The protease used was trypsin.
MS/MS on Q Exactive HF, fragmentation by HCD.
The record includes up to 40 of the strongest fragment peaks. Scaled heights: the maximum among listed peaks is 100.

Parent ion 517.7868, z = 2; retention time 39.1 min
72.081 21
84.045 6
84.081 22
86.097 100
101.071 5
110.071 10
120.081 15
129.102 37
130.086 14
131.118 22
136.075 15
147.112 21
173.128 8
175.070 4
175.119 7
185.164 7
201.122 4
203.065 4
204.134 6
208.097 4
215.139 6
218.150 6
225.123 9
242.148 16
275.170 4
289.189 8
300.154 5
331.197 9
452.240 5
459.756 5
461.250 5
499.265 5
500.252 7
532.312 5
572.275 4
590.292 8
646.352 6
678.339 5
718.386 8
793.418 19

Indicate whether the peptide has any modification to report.
Modifications to report: none.

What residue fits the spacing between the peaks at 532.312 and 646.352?
The gap is 114.040, which matches asparagine (N), residue mass 114.043.

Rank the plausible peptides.
LQFNTNLGK
Estimated confidence: 99%

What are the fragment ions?
imm Q-NH3 84.05; imm K-NH3 84.08; imm L/I 86.10; imm Q 101.07; imm F 120.08; y1-H2O+ 129.10; y1-NH3+ 130.09; y1+ 147.11; y2+ 204.13; b2-NH3+ 225.12; b2+ 242.15; y8-H2O++ 452.24; y5+ 532.31; y6+ 646.35; y7+ 793.42